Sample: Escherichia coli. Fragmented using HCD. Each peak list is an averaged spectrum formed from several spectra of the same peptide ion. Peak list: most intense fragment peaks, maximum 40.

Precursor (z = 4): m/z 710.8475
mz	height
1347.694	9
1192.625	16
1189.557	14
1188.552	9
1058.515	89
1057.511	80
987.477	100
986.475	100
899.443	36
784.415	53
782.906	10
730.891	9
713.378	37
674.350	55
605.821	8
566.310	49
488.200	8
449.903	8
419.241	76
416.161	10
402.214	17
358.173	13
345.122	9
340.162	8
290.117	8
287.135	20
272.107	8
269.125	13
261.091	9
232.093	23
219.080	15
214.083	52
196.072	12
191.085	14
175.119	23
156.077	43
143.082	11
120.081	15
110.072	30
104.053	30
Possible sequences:
1) GFMEVETPMMQVIPGGASARPFITHH, 60%
2) none of these, 40%
What each peak is:
156.077 y_1 +H
1347.694 y_13
674.350 y_13(2+)
449.903 y_13(3+)
730.891 y_14(2+) +I
104.053 Imm-M
110.072 Imm-H
120.081 Imm-F